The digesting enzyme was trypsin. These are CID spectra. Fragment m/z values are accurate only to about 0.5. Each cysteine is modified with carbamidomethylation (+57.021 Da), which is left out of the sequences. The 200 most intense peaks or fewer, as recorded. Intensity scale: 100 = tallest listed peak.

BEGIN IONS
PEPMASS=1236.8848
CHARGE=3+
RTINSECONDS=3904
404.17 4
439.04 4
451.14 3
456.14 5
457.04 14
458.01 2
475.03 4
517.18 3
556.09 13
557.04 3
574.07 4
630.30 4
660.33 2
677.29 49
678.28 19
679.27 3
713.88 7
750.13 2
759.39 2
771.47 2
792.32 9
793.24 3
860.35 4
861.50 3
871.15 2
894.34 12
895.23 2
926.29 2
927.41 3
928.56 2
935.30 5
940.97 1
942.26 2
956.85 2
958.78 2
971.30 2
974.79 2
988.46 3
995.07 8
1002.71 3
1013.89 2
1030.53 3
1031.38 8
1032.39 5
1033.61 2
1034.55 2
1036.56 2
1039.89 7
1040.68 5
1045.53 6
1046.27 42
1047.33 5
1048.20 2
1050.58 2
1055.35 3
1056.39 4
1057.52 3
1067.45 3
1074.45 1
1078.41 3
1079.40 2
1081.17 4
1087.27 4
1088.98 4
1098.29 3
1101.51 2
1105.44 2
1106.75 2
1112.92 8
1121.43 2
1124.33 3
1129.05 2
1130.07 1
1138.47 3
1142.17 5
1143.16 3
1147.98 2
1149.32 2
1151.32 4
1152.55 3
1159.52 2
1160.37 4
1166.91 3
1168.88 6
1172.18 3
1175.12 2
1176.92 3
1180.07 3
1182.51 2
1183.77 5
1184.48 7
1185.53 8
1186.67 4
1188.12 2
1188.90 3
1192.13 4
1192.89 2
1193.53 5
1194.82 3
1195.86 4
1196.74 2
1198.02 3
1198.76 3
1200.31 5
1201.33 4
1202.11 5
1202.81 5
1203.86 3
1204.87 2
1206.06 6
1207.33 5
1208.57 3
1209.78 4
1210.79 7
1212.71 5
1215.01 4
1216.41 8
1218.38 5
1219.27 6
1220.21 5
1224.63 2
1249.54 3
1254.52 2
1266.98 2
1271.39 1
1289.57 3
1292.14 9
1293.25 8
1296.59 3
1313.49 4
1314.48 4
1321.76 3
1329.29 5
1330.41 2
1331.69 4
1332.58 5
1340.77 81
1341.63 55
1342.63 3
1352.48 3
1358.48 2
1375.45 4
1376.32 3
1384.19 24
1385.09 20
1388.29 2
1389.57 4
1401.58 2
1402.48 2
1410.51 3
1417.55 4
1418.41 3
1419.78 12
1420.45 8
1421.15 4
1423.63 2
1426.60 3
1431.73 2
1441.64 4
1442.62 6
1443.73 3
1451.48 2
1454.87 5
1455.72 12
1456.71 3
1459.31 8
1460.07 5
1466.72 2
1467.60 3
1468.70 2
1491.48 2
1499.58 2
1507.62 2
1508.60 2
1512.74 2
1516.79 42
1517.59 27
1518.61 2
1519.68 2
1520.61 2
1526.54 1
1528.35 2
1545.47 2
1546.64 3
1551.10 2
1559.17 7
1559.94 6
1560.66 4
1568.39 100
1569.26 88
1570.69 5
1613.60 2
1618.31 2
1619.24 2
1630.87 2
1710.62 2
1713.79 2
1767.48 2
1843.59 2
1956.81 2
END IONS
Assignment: [+42.0106]-SEDTVPEAASPPPSQGQHYFDRFSEDDPEYLR
Certainty: 90%
PTMs: acetylation on the N-terminus
Chemical formula: C162H230N42O59
Calculated monoisotopic mass: 3707.6288 Da
Matched intensity: 37%
Neutral mass: 3707.633 Da
Assigned peaks: 677.29: y(5) | 792.32: y(6) +D | 1036.56: y(8) +ED | 1426.60: y(11) +RFS | 1292.14: y(21)++ | 1340.77: y(22)++ +P | 894.34: y(22)+++ | 1384.19: y(23)++ +S | 1419.78: y(24)++ +A | 1568.39: y(27)++ +PEA | 1046.27: y(27)+++ | 1112.92: y(29)+++ +TV | 1459.31: b(26)++ | 1516.79: b(27)++ +D | 457.04: b(4)-H2O | 556.09: b(5)-H2O | 458.01: b(4)-H2O isotope | 557.04: b(5)-H2O isotope | 678.28: y(5) isotope | 793.24: y(6) isotope